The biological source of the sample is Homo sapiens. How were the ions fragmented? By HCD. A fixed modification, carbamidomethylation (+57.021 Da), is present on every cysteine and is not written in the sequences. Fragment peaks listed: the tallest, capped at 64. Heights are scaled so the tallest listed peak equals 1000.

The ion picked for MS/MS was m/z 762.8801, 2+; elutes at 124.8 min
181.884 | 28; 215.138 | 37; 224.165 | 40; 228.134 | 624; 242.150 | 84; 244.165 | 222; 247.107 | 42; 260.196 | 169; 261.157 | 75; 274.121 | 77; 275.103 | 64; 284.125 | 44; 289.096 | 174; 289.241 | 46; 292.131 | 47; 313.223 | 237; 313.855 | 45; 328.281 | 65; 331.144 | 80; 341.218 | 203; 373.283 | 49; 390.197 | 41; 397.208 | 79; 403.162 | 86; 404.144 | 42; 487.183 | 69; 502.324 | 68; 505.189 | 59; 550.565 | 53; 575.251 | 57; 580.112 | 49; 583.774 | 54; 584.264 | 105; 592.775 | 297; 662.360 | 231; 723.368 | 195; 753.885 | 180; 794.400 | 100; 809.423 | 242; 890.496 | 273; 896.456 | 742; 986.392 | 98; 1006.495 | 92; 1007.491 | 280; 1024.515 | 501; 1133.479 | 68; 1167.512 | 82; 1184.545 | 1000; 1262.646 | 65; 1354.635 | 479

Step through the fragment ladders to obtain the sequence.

The precursor sits at m/z 762.8801 with charge 2+, so the neutral mass is 1523.746 Da.

For the y series, read from the C-terminus and start from water plus a proton (19.018):
y2 260.196: +241.178 = a gap that may be K + L/I (this step gives no order)
y3 373.283: +113.087 = L/I
y4 502.324: +129.041 = E
y5 662.360: +160.036 = C(+57.02)
y6 809.423: +147.063 = F
y7 896.456: +87.033 = S
y8 1024.515: +128.059 = Q
y9 1184.545: +160.030 = C(+57.02)
Difference between MH+ and the last y ion: 340.21 = a gap (residues unknown)

b series, read from the N-terminus, beginning at a proton (1.007):
b? 228.134: +227.127 = a gap that may be A + R, or L/I + N, or Q + V (this step gives no order)
b? 341.218: +113.084 = L/I

From these steps alone: [gap 227.127]LCQSFCEL[gap 241.178]. I and L are not distinguished.

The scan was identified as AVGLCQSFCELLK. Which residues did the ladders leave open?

- AVG: calculated 227.127, observed 227.127
- LK: calculated 241.179, observed 241.178
The peptide's calculated mass is 1523.748 Da.

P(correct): 99%
Identified fragments: 1184.545 y_9, 896.456 y_7, 228.134 b_3, 1024.515 y_8, 592.775 y_9++, 1007.491 y_8-NH3, 809.423 y_6, 313.223 a_4, 662.360 y_5, 341.218 b_4, 289.096 internal CQ, 260.196 y_2, 584.264 y_9-NH3++, 1006.495 y_8-H2O, 403.162 internal CEL, 1167.512 y_9-NH3, 331.144 internal GLC, 274.121 internal LC, 502.324 y_4, 583.774 y_9-H2O++, 373.283 y_3